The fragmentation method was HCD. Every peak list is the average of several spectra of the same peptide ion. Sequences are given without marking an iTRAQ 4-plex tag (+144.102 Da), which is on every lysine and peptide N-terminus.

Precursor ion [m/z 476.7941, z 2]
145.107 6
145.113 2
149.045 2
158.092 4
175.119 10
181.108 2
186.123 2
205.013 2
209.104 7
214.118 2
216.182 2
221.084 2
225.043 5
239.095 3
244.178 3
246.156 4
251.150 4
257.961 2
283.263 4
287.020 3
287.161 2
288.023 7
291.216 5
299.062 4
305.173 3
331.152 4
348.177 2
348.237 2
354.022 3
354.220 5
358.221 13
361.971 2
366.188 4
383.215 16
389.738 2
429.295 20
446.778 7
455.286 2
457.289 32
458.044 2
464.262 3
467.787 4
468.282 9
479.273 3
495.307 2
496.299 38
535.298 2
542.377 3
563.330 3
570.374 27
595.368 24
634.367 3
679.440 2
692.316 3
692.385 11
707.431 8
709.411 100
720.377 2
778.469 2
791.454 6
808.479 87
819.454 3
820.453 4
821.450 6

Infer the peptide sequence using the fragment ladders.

The neutral mass is 951.574 Da for the 2+ precursor at m/z 476.7941.

The y-ion series, read from the C-terminus, with a start of 19.018 (water plus a proton):
y1 175.119: +156.101 = R
y2 246.156: +71.037 = A
y3 383.215: +137.059 = H
y4 496.299: +113.084 = L/I
y5 595.368: +99.069 = V
y6 709.411: +114.043 = N
The last y ion falls 243.17 short of MH+, which corresponds to V with the terminal +144.10

b ladder as read from the N-terminus, with a proton (1.007) as the base:
b1 244.178: +243.171 = V with the terminal +144.10
b2 358.221: +114.043 = N
b3 457.289: +99.068 = V
b4 570.374: +113.085 = L/I
b5 707.431: +137.057 = H
b6 778.469: +71.038 = A
Delta (MH+ - H2O - last b): 156.10 = R

Assigned peptide VNVIHAR, theoretical mass 951.574 Da. The ladders do not distinguish L from I.

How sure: 99%
Labelled peaks:
y6 709.411
y4 496.299
b3 457.289
b4 570.374
y5 595.368
a3 429.295
y3 383.215
b2 358.221
y6-NH3 692.385
y1 175.119
parent-NH3^2 468.282
b5 707.431
int HA 209.104
tag ion 145.107
b5^2 354.220
y2 246.156
int IH 251.150
y1-NH3 158.092
parent-H2O^2 467.787
y3-NH3 366.188
b1 244.178
a4 542.377
int NVIH 464.262
y4-NH3 479.273
b6^2 389.738
b6 778.469
a1 216.182
int NV 214.118
int NV-CO 186.123
a5 679.440
int HA-CO 181.108